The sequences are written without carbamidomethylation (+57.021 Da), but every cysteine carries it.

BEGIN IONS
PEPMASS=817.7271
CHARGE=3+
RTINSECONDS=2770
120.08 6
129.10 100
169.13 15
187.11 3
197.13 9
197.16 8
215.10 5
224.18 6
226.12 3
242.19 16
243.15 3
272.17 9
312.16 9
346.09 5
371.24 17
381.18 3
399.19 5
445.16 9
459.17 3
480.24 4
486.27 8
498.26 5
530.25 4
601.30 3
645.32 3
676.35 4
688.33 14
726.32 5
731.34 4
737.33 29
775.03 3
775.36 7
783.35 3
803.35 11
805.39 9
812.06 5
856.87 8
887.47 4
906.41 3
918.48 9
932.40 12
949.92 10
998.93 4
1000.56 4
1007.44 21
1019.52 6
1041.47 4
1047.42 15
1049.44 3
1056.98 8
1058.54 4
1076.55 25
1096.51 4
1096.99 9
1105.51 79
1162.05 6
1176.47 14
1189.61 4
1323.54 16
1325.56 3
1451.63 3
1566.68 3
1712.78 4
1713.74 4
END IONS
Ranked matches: {"KLPVDSVFNKFEDEDSDDVPR": "very strong, 99%"}
PTMs: none | Monoisotopic mass: 2450.1601 Da | Mass error: -0.3 ppm | Bond coverage: 19 of 20 | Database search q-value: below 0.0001 | From protein: RNA-binding protein 25 (RBM25, P49756) | Protein positions: 688-708 | Order not fixed by the main ion series: P20-R21
Annotated peaks: imm. F (120.08), internal PV-CO (169.13), internal SV (187.11), internal PV (197.13), internal VD (215.10), b2-H2O (224.18), b2 (242.19), internal NK (243.15), y2 (272.17), internal PVD (312.16), y3 (371.24), internal PVDS (399.19), y4 (486.27), internal PVDSV (498.26), y5 (601.30), internal PVDSVF (645.32), y6 (688.33), y12(2+) (726.32), y19(3+) (737.33), y20(3+) (775.03), y20(3+) 13C (775.36), y13(2+) (783.35), y7 (803.35), parent-NH3(3+) (812.06), y14(2+) (856.87), y15(2+) (906.41), y8 (932.40), y16(2+) (949.92), y17-NH3(2+) (998.93), y17(2+) (1007.44), y9 (1047.42), y18(2+) (1056.98), y19-NH3(2+) (1096.99), y19(2+) (1105.51), y20(2+) (1162.05), y10 (1176.47), y11 (1323.54), y12 (1451.63)

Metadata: The sample analysed here came from Homo sapiens. Sample details: material: cell lysate affinity pull-down. Digestion was done with trypsin. Run on Q Exactive Plus, fragmented with HCD.